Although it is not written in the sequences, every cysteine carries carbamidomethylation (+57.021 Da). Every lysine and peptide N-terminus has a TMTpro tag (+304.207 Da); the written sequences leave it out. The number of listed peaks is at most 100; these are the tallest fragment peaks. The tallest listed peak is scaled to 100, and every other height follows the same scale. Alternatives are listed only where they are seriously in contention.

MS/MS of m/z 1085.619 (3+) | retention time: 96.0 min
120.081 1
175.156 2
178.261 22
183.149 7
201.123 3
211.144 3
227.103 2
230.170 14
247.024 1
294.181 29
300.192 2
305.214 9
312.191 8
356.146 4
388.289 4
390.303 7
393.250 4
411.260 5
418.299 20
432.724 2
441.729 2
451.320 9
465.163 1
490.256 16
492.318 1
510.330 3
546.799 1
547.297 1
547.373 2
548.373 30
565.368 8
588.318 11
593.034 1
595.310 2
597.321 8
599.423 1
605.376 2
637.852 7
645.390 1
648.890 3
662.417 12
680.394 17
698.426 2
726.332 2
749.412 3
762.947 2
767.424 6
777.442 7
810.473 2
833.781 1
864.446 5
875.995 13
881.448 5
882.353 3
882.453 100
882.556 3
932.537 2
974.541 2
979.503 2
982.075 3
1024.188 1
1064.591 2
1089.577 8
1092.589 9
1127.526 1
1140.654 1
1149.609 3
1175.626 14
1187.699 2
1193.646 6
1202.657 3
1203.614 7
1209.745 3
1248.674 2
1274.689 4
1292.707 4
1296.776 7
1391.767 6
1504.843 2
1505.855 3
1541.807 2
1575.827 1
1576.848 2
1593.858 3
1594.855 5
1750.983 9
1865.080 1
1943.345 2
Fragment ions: b5 (882.453), y2 (548.373), int. PIT-H2O (294.181), b1 (418.299), b3 (680.394), b8-H2O (1175.626), y10^2 (875.995), y3 (662.417), whole tag (305.214), y1 (451.320), y10 (1750.983), b7 (1092.589), int. PIT (312.191), b2 (565.368), a1 (390.303), y4 (777.442), int. PI-CO (183.149), y6 (1296.776), b4 (767.424), b8 (1193.646), b10 (1391.767), b5-H2O (864.446), int. PITV (411.260), b9-H2O (1274.689), int. PEE (356.146), b9 (1292.707), b4-H2O (749.412), int. TV (201.123), int. PI (211.144), y12^2 (982.075), int. PITVV (510.330), y5 (1209.745), y6^2 (648.890), int. TVV (300.192), b6 (979.503), int. PE (227.103), a7 (1064.591), y8^2 (762.947), y7^2 (698.426), y11^2 (932.537), y5^2 (605.376), int. PEEVSK (974.541), y3-NH3 (645.390), int. FDSD (465.163), immonium F (120.081)
Peptide call: LFDSDPITVVLPEEVSKDNPK
Match probability: 0.99
PTMs: only the fixed ones
Monoisotopic mass: 3253.8267 Da
Explained intensity: 71%
From protein: Clusterin (Clu, Q06890)
Location: 408-428
Observed mass: 3253.835 Da

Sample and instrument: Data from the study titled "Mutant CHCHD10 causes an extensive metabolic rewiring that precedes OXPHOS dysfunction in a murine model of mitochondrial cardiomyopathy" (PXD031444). Sample origin: Mus musculus. Conditions of this sample: material: heart. The peptides come from proteins digested with trypsin. Spectra were acquired by HCD fragmentation; the instrument was Orbitrap Fusion Lumos.